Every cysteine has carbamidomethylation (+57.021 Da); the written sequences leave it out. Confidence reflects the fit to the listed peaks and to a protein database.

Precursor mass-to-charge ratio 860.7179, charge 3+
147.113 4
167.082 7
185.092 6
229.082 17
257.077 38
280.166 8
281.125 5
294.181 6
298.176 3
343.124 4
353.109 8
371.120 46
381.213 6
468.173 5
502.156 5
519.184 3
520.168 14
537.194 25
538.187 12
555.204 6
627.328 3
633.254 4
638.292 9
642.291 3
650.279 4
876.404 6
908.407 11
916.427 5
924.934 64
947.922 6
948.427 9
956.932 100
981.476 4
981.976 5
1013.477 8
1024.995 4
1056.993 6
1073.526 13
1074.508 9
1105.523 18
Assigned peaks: 147.113: y1 +K, 294.181: y2 +F, 381.213: y3 +S, 642.291: y5 +CT, 908.407: y15(2+), 956.932: y16(2+) +P, 1013.477: y17(2+) +L, 1056.993: y18(2+) +S, 1105.523: y19(2+) +P, 257.077: b2 +[Delta:H(2)C(2)]-DD, 371.120: b3 +N, 468.173: b4 +P, 555.204: b5 +S, 876.404: y15-CH4SO(2+), 924.934: y16-CH4SO(2+), 947.922: y16-H2O(2+), 948.427: y16-NH3(2+), 981.476: y17-CH4SO(2+), 1024.995: y18-CH4SO(2+), 353.109: b3-H2O, 537.194: b5-H2O, 650.279: b6-H2O, 229.082: a2, 343.124: a3, 167.082: internal-PS-H2O, 185.092: internal-PS, 280.166: internal-PSL-H2O, 298.176: internal-PSL, 627.328: internal-PPFER, 981.976: y17-CH4SO(2+) M+1
Peptide candidates:
- [Delta:H(2)C(2)]-DDNPSLPPFERPEAEAM[Oxidation]CTSFK, less likely, 35%

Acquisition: Sample organism: Mus musculus. Digestion protease: trypsin. MS2 spectra: HCD, acquired on Q Exactive HF.